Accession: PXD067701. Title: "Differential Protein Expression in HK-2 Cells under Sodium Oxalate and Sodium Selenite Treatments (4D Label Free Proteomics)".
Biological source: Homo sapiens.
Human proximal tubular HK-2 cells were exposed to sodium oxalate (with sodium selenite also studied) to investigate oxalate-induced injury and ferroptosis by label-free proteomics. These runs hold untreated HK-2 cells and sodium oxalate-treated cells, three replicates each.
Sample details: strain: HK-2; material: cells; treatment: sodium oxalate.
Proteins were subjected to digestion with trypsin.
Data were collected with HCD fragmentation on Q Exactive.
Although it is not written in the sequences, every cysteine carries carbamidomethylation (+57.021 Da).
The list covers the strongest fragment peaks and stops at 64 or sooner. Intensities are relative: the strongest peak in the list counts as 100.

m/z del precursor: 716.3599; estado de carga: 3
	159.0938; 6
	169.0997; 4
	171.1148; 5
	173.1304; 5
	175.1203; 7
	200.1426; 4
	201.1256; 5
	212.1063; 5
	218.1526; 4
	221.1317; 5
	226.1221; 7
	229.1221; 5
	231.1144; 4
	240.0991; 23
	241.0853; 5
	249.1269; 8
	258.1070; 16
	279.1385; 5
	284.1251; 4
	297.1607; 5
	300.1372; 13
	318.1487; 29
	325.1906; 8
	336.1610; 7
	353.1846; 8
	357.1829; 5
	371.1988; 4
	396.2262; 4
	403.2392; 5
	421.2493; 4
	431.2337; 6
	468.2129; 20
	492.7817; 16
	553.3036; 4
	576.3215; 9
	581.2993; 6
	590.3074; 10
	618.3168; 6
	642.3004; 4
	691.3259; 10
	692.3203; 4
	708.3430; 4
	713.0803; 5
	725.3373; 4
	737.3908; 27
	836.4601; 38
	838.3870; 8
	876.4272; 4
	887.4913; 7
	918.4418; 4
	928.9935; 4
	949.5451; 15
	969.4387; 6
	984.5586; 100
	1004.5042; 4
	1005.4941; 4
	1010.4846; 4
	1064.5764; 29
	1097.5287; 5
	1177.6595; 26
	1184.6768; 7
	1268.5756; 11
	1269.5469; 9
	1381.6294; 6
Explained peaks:
- b2, 169.0997
- y1, 175.1203
- b3, 297.1607
- b4, 396.2262
- y5, 691.3259
- y6, 838.3870
- y15^2+, 876.4272
- y7, 969.4387
- y10, 1268.5756
- y11, 1381.6294
Top candidate: APQVADAILGNQMFTHYDR [probable]
Modifications: none
Chemical formula: C94H143N27O29S
Theoretical neutral mass: 2146.0266 Da
Precursor error: +14.6 ppm
Explained intensity: 10%
Bond coverage: 9 of 18
Species: Homo sapiens
Measured neutral mass: 2146.058 Da